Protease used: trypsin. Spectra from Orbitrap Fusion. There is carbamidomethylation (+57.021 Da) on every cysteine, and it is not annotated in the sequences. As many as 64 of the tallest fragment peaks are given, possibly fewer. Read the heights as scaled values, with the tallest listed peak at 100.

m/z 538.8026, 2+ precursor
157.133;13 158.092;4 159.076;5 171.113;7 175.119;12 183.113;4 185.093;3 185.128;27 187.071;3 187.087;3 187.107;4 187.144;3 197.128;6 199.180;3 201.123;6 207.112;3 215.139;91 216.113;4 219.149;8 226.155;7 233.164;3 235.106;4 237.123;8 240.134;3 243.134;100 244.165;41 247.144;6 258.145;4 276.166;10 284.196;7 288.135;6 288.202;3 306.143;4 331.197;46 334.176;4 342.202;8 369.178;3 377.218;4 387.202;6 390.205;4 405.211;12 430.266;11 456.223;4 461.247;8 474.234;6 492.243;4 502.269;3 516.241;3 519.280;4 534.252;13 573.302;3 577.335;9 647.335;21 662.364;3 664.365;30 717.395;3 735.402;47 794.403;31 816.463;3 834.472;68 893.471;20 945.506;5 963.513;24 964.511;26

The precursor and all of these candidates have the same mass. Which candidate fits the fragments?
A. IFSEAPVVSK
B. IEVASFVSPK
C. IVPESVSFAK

B.

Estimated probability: 0.99
Matched peaks:
| m/z | ion |
|---|---|
| 243.13 | b2 |
| 215.14 | a2 |
| 834.47 | y8 |
| 735.40 | y7 |
| 331.20 | y3 |
| 244.17 | y2 |
| 664.37 | y6 |
| 963.51 | y9 |
| 647.34 | b6 |
| 430.27 | y4 |
| 577.34 | y5 |
| 219.15 | internal FV-CO |
| 342.20 | b3 |
| 171.11 | internal VA |
| 226.16 | y2-H2O |
| 247.14 | internal FV |
| 288.14 | internal ASF-H2O |
| 159.08 | internal AS |
| 945.51 | y9-H2O |
| 334.18 | internal SFV |
| 258.15 | internal VAS |
| 235.11 | internal SF |
| 187.11 | internal VS |
| 306.14 | internal ASF |
| 816.46 | y8-H2O |
| 207.11 | internal SF-CO |
| 717.40 | y7-H2O |
| 185.09 | internal SP |
| 240.13 | internal VAS-H2O |
Probably mixed in: IAVFIEETR [z=2] - y1 175.12, b2 185.13, y2 276.17, b3 284.20, y3 405.21, y4 534.25, y6 794.40, y7 893.47, y8 964.51